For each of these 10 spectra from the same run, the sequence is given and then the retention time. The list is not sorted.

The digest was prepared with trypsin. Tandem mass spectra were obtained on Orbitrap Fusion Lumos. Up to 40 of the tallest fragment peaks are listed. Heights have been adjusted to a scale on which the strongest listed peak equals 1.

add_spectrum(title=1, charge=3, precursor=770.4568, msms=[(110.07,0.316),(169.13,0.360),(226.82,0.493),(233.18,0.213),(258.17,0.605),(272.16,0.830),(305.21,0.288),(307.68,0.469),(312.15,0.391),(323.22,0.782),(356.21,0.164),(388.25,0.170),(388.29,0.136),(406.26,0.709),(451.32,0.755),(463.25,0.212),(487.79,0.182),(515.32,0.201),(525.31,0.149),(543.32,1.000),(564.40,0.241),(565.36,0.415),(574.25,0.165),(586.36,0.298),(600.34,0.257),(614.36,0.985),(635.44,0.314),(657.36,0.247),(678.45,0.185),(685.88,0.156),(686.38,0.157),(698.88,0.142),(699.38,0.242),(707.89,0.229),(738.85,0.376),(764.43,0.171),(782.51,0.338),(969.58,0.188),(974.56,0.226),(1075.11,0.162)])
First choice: [+304.2071]-RQAVTNPQNTLFAIK[+304.2071]
Confidence: 99%
Labelled peaks: 305.21 -> intact tag; 451.32 -> y1; 487.79 -> b6^2+; 564.40 -> y2; 600.34 -> b8^2+; 635.44 -> y3; 657.36 -> b9^2+; 698.88 -> b10-H2O^2+; 707.89 -> b10^2+; 764.43 -> b11^2+; 782.51 -> y4; 974.56 -> b6
Retention time: 69.0 min

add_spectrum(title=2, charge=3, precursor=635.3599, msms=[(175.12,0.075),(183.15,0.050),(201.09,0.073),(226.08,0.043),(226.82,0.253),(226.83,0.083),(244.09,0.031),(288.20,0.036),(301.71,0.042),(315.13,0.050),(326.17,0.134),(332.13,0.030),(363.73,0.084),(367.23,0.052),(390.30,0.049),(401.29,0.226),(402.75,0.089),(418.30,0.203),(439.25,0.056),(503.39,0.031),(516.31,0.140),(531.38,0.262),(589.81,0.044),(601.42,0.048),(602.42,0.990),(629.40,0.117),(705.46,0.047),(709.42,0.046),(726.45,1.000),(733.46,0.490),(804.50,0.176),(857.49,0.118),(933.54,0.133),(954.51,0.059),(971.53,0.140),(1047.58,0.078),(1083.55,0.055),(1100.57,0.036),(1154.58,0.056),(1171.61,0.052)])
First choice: [+304.2071]-LIAMAENMPIDILR
Confidence: 99%
Labelled peaks: 175.12 -> y1; 201.09 -> internal AE; 226.08 -> internal EN-H2O; 244.09 -> internal EN; 288.20 -> y2; 315.13 -> internal AEN; 326.17 -> internal PID; 332.13 -> internal MAE; 363.73 -> y6^2+; 390.30 -> a1; 401.29 -> y3; 418.30 -> b1; 439.25 -> internal PIDI; 503.39 -> a2; 516.31 -> y4; 531.38 -> b2; 602.42 -> b3; 629.40 -> y5; 705.46 -> a4; 709.42 -> y6-NH3; 726.45 -> y6; 733.46 -> b4; 804.50 -> b5; 857.49 -> y7; 933.54 -> b6; 954.51 -> y8-NH3; 971.53 -> y8; 1047.58 -> b7; 1083.55 -> y9-NH3; 1100.57 -> y9; 1154.58 -> y10-NH3; 1171.61 -> y10
Retention time: 93.5 min

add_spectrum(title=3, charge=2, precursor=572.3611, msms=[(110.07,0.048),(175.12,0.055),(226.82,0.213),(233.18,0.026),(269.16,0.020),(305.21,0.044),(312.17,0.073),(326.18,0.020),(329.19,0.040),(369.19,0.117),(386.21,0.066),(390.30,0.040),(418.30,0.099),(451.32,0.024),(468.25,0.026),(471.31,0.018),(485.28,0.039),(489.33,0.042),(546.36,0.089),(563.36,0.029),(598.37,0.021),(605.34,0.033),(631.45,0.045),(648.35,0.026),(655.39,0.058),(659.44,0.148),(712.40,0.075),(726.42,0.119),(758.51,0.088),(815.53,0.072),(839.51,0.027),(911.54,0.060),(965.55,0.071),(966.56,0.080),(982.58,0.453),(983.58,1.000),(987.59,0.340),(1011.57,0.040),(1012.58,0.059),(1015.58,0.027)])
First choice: [+304.2071]-LAGLVGPGR
Confidence: 99%
Labelled peaks: 175.12 -> y1; 305.21 -> intact tag; 312.17 -> y3-NH3; 329.19 -> y3; 369.19 -> y4-NH3; 386.21 -> y4; 390.30 -> a1; 418.30 -> b1; 468.25 -> y5-NH3; 485.28 -> y5; 489.33 -> b2; 546.36 -> b3; 563.36 -> parent-H2O^2+; 598.37 -> y6; 631.45 -> a4; 655.39 -> y7; 659.44 -> b4; 726.42 -> y8; 758.51 -> b5; 815.53 -> b6
Retention time: 63.0 min

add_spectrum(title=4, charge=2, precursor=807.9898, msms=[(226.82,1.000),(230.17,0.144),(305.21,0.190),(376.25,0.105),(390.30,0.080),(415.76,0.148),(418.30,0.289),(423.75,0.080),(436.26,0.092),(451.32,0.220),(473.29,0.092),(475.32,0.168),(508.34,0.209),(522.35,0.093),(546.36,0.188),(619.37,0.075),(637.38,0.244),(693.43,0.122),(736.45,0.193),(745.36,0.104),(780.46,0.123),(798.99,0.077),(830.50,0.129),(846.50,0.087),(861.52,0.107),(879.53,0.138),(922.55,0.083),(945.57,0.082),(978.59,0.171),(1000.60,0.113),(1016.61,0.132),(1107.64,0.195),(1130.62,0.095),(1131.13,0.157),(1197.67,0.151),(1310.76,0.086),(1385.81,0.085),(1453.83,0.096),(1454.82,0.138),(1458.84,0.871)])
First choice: [+304.2071]-LGAFSVVEGK[+304.2071]
Confidence: 99%
Labelled peaks: 305.21 -> intact tag; 390.30 -> a1; 418.30 -> b1; 451.32 -> y1; 475.32 -> b2; 508.34 -> y2; 546.36 -> b3; 619.37 -> y3-H2O; 637.38 -> y3; 693.43 -> b4; 736.45 -> y4; 780.46 -> b5; 798.99 -> parent-H2O^2+; 861.52 -> b6-H2O; 879.53 -> b6; 922.55 -> y6; 978.59 -> b7; 1107.64 -> b8; 1197.67 -> y9
Retention time: 77.6 min

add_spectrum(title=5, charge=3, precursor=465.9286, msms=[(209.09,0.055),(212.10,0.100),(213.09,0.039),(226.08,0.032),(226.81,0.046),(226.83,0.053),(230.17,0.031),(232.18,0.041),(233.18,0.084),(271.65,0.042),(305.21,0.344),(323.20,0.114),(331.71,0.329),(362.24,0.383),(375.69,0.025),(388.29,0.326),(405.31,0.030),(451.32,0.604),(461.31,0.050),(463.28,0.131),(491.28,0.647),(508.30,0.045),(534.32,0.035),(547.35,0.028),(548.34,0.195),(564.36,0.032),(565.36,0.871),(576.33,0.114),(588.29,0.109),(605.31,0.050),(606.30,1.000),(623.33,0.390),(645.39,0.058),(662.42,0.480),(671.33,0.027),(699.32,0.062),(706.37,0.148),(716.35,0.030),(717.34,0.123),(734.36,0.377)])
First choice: [+304.2071]-GEDQPNK[+304.2071]
Confidence: 99%
Labelled peaks: 212.10 -> internal PN; 305.21 -> intact tag; 323.20 -> y3-NH3^2+; 331.71 -> y3^2+; 362.24 -> b1; 451.32 -> y1; 463.28 -> a2; 491.28 -> b2; 547.35 -> y2-H2O; 548.34 -> y2-NH3; 565.36 -> y2; 588.29 -> b3-H2O; 606.30 -> b3; 645.39 -> y3-NH3; 662.42 -> y3; 706.37 -> a4; 716.35 -> b4-H2O; 717.34 -> b4-NH3; 734.36 -> b4
Retention time: 31.9 min

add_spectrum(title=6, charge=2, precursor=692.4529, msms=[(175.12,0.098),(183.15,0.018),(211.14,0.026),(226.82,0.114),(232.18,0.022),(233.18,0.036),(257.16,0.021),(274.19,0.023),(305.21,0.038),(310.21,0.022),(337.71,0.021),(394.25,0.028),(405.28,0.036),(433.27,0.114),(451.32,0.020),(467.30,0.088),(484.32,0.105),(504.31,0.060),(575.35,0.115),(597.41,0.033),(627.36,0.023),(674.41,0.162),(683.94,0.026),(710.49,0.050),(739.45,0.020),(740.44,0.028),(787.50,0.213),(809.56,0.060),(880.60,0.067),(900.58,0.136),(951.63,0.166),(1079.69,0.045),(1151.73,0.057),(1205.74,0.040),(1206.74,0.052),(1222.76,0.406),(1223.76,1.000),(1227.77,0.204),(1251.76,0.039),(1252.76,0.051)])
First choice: [+304.2071]-QAAVLIPIVR
Confidence: 99%
Labelled peaks: 175.12 -> y1; 183.15 -> internal IP-CO; 211.14 -> internal IP; 257.16 -> y2-NH3; 274.19 -> y2; 305.21 -> intact tag; 310.21 -> internal PIV; 433.27 -> b1; 467.30 -> y4-NH3; 484.32 -> y4; 504.31 -> b2; 575.35 -> b3; 597.41 -> y5; 674.41 -> b4; 683.94 -> parent-NH3^2+; 710.49 -> y6; 787.50 -> b5; 809.56 -> y7; 880.60 -> y8; 900.58 -> b6; 951.63 -> y9
Retention time: 77.8 min

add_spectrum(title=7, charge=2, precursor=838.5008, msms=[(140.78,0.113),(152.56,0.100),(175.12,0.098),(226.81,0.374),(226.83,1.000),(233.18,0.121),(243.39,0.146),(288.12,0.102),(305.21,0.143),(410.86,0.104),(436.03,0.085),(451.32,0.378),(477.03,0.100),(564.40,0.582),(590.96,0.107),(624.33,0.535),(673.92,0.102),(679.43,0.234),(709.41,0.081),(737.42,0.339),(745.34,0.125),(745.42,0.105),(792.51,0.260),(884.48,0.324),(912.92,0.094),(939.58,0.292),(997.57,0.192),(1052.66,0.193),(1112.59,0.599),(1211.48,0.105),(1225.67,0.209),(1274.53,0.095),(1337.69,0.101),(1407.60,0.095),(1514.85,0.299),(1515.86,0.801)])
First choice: [+304.2071]-GFDIFLDLK[+304.2071]
Confidence: 99%
Labelled peaks: 305.21 -> intact tag; 451.32 -> y1; 564.40 -> y2; 624.33 -> b3; 679.43 -> y3; 737.42 -> b4; 792.51 -> y4; 884.48 -> b5; 939.58 -> y5; 997.57 -> b6; 1052.66 -> y6; 1112.59 -> b7; 1225.67 -> b8
Retention time: 92.0 min

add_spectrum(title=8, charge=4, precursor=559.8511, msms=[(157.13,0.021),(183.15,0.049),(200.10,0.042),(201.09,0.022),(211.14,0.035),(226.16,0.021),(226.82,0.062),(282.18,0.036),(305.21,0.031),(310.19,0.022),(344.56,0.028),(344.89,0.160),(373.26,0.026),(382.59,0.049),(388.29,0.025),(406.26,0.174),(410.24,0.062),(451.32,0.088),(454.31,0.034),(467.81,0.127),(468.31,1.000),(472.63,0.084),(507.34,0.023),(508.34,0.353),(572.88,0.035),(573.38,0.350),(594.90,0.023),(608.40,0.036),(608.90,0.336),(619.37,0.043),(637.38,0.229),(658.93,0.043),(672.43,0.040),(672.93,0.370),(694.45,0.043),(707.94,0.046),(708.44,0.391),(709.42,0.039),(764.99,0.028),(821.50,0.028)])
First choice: [+304.2071]-TPK[+304.2071]PIAQALAEGK[+304.2071]
Confidence: 99%
Labelled peaks: 183.15 -> internal PI-CO; 200.10 -> internal AQ; 201.09 -> internal AE; 211.14 -> internal PI; 226.16 -> y1^2+; 282.18 -> internal PIA; 305.21 -> intact tag; 310.19 -> y3-H2O^2+; 406.26 -> b1; 410.24 -> internal PIAQ; 451.32 -> y1; 468.31 -> b3^2+; 508.34 -> y2; 573.38 -> b5^2+; 608.90 -> b6^2+; 619.37 -> y3-H2O; 637.38 -> y3; 672.93 -> b7^2+; 708.44 -> b8^2+; 764.99 -> b9^2+; 821.50 -> y5
Retention time: 67.4 min

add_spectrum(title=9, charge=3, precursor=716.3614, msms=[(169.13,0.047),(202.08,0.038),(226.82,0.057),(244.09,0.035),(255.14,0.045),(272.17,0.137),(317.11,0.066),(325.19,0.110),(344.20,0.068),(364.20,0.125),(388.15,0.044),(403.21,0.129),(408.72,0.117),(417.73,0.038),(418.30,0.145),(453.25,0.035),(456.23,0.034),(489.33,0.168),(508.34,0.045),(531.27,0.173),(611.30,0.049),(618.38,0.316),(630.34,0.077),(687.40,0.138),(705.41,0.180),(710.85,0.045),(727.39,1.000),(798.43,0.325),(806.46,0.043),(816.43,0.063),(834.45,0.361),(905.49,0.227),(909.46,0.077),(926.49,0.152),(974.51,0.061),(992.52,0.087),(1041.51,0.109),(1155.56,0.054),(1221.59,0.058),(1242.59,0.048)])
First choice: [+304.2071]-LAESEASNDQAPVQMPR
Confidence: 99%
Labelled peaks: 202.08 -> internal SN; 244.09 -> internal DQ; 255.14 -> y2-NH3; 272.17 -> y2; 317.11 -> internal SND; 325.19 -> internal PVQ; 364.20 -> y6^2+; 388.15 -> internal ASND; 403.21 -> y3; 418.30 -> b1; 456.23 -> internal PVQM; 489.33 -> b2; 531.27 -> y4; 618.38 -> b3; 630.34 -> y5; 687.40 -> b4-H2O; 705.41 -> b4; 727.39 -> y6; 798.43 -> y7; 806.46 -> a5; 816.43 -> b5-H2O; 834.45 -> b5; 905.49 -> b6; 909.46 -> y8-NH3; 926.49 -> y8; 974.51 -> b7-H2O; 992.52 -> b7; 1041.51 -> y9; 1155.56 -> y10; 1221.59 -> b9; 1242.59 -> y11
Retention time: 56.6 min

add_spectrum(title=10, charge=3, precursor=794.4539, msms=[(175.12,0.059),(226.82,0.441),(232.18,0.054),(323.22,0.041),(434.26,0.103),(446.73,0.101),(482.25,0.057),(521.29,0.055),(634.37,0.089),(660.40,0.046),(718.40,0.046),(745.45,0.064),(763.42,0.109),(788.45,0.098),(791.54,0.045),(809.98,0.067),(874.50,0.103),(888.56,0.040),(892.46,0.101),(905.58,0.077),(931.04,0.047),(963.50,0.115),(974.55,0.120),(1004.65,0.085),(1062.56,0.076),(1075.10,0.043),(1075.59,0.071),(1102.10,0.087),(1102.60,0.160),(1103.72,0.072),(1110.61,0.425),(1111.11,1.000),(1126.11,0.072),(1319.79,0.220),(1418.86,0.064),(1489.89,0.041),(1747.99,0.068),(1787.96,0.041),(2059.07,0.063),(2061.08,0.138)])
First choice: [+304.2071]-ESIEEAVSEVVNALK[+304.2071]R
Confidence: 99%
Labelled peaks: 175.12 -> y1; 434.26 -> b1; 521.29 -> b2; 634.37 -> b3; 660.40 -> y9^2+; 745.45 -> y11^2+; 763.42 -> b4; 788.45 -> parent-H2O^3+; 791.54 -> y4; 809.98 -> y12^2+; 874.50 -> y13^2+; 888.56 -> y5-NH3; 892.46 -> b5; 905.58 -> y5; 931.04 -> y14^2+; 963.50 -> b6; 974.55 -> y15^2+; 1004.65 -> y6; 1062.56 -> b7; 1103.72 -> y7; 1319.79 -> y9; 1418.86 -> y10; 1489.89 -> y11; 1747.99 -> y13
Retention time: 94.7 min